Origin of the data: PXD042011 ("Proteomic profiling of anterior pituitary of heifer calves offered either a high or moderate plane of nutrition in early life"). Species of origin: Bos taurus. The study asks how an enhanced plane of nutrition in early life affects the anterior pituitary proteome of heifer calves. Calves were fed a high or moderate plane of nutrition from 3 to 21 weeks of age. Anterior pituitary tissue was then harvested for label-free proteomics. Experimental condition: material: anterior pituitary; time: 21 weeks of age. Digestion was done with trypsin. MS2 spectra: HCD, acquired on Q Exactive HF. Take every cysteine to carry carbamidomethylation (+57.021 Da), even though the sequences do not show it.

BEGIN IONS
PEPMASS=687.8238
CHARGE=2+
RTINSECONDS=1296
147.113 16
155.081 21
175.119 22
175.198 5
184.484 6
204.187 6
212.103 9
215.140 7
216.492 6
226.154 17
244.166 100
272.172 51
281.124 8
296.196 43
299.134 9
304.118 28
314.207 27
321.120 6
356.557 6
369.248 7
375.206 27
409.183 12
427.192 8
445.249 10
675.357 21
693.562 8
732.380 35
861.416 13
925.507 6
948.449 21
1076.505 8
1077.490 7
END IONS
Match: GPGSGASEGPGGAFAR
Conf.: confident
Elemental formula: C57H87N19O21 | Monoisotopic mass: 1373.6324 Da | Precursor mass error: +0.5 ppm | Explained intensity: 33% | Cleavages seen: 8 of 15 | Source protein: WASH complex subunit 1 (WASHC1, A7Z063) | Order taken from the database: G1-P2, G5-A6, P10-A15
Interpreted peaks: y1 (175.119), y7 (675.357), y8 (732.380), y9 (861.416), y10 (948.449), y12 (1076.505), b2 (155.081), b3 (212.103), b4 (299.134), b6 (427.192), b4-H2O (281.124), b6-H2O (409.183)